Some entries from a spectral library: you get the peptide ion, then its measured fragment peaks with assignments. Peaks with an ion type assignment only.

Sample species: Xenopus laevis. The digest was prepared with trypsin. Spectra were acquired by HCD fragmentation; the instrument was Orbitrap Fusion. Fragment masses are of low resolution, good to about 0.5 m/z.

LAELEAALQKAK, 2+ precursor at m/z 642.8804
Mz:129.1; y:77; annotation:y1-18
Mz:147.0; y:64; annotation:y1
Mz:157.1; y:40; annotation:a2
Mz:185.1; y:63; annotation:b2
Mz:201.1; y:26; annotation:y2-17
Mz:218.1; y:75; annotation:y2
Mz:314.1; y:64; annotation:b3
Mz:346.2; y:18; annotation:y3
Mz:365.2; y:100; annotation:y7^2
Mz:486.3; y:19; annotation:y9^2
Mz:541.8; y:26; annotation:y10-18^2
Mz:550.9; y:40; annotation:y10^2
Mz:586.3; y:24; annotation:y11^2
Mz:658.3; y:30; annotation:y6
Mz:729.4; y:45; annotation:y7
Mz:730.3; y:27; annotation:y7 isotope
Mz:858.4; y:47; annotation:y8
Mz:859.4; y:27; annotation:y8 isotope
Mz:971.4; y:32; annotation:y9
Mz:972.5; y:21; annotation:y9 isotope
Mz:1100.5; y:23; annotation:y10
Est. probability: 0.99

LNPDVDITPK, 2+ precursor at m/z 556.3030
Mz:129.0; y:34; annotation:y1-18
Mz:147.1; y:19; annotation:y1
Mz:200.2; y:12; annotation:a2
Mz:211.1; y:27; annotation:b2-17
Mz:228.1; y:27; annotation:b2
Mz:244.1; y:30; annotation:y2
Mz:345.1; y:14; annotation:y3
Mz:442.8; y:100; annotation:y8^2
Mz:458.2; y:10; annotation:y4
Mz:547.2; y:8; annotation:precursor-18^2
Mz:573.2; y:12; annotation:y5
Mz:672.3; y:20; annotation:y6
Mz:673.3; y:9; annotation:y6 isotope
Mz:787.3; y:18; annotation:y7
Mz:788.3; y:9; annotation:y7 isotope
Mz:866.3; y:8; annotation:y8-18
Mz:884.3; y:56; annotation:y8
Est. probability: 0.99

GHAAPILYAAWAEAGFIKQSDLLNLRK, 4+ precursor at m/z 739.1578
Mz:129.1; y:41; annotation:y1-18
Mz:136.1; y:100; annotation:immonium Y
Mz:159.0; y:61; annotation:immonium W
Mz:195.1; y:26; annotation:b2
Mz:412.3; y:47; annotation:b8^2
Mz:447.6; y:50; annotation:b9^2
Mz:547.2; y:27; annotation:b6
Mz:660.2; y:58; annotation:b7
Mz:664.7; y:22; annotation:y11^2
Mz:766.5; y:39; annotation:y13^2
Mz:802.1; y:31; annotation:y14^2
Mz:823.4; y:21; annotation:b8
Mz:866.2; y:34; annotation:y15^2
Mz:894.3; y:20; annotation:b9
Mz:902.2; y:89; annotation:y16^2
Mz:965.4; y:45; annotation:b10
Mz:966.4; y:36; annotation:b10 isotope
Mz:995.2; y:90; annotation:y17^2
Mz:1066.2; y:32; annotation:y19^2
Mz:1086.6; y:20; annotation:y9
Est. probability: 0.99

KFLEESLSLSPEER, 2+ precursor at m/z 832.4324
Mz:175.1; y:25; annotation:y1
Mz:258.1; y:19; annotation:b2-18
Mz:276.2; y:24; annotation:b2
Mz:304.0; y:27; annotation:y2
Mz:530.1; y:33; annotation:y4
Mz:600.2; y:32; annotation:y5-17
Mz:617.2; y:69; annotation:y5
Mz:618.3; y:20; annotation:y5 isotope
Mz:730.3; y:38; annotation:y6
Mz:731.3; y:23; annotation:y6 isotope
Mz:817.3; y:100; annotation:y7
Mz:818.4; y:41; annotation:y7 isotope
Mz:930.3; y:27; annotation:y8
Mz:1017.4; y:74; annotation:y9
Mz:1018.5; y:48; annotation:y9 isotope
Mz:1146.5; y:52; annotation:y10
Mz:1275.4; y:57; annotation:y11
Mz:1276.5; y:37; annotation:y11 isotope
Mz:1388.6; y:62; annotation:y12
Mz:1389.5; y:52; annotation:y12 isotope
Mz:1535.7; y:30; annotation:y13
Est. probability: 0.99